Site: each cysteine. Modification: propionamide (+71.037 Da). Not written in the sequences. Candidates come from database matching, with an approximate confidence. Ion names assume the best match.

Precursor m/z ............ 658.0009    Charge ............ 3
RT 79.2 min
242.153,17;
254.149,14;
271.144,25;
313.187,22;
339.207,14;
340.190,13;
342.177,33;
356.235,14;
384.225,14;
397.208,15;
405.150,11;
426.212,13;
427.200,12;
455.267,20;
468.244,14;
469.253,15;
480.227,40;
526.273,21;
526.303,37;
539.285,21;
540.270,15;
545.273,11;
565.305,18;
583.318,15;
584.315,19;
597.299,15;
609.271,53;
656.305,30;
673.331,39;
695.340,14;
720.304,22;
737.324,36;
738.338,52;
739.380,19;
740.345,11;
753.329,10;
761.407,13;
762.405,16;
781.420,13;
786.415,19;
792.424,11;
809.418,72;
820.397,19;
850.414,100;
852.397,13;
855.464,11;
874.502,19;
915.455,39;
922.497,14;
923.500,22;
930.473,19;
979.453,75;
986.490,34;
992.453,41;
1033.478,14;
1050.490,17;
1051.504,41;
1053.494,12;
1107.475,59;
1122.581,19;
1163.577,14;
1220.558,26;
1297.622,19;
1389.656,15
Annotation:
  242.153 b3
  313.187 b4
  340.190 int(PEL)
  384.225 b5
  397.208 int(GPEL)
  455.267 b6
  480.227 y3
  526.303 b7
  540.270 int(PELAE)
  545.273 y4-CH4SO
  565.305 b8-H2O
  583.318 b8
  609.271 y4
  673.331 y5-CH4SO
  695.340 y11²⁺
  720.304 y5-NH3
  737.324 y5
  781.420 a10
  786.415 y6-CH4SO
  809.418 b10
  850.414 y6
  915.455 y7-CH4SO
  922.497 b11
  979.453 y7
  986.490 precursor²⁺
  1033.478 y8-NH3
  1050.490 y8
  1122.581 b13
  1163.577 y9
  1389.656 y11
Candidate: ALGAAAAGPELAELQEM(+15.99)WK (firm, 99%)
Elemental formula: C87H138N22O28S
Precursor mass error: +1.9 ppm
Explained intensity: 55%
Cleavages seen: 13 of 18
Source protein: Spectrin beta chain, non-erythrocytic 2 (SPTBN2, O15020)
Protein positions: 1553-1571
Neutral mass: 1970.981 Da

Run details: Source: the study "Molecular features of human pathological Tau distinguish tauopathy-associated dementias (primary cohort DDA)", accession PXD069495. Sample origin: Homo sapiens. The sample: material: cerebral cortex; clinical group: chronic traumatic encephalopathy; extract: sarkosyl-insoluble fraction. Proteins were subjected to digestion with trypsin. Instrument for these spectra: timsTOF Pro.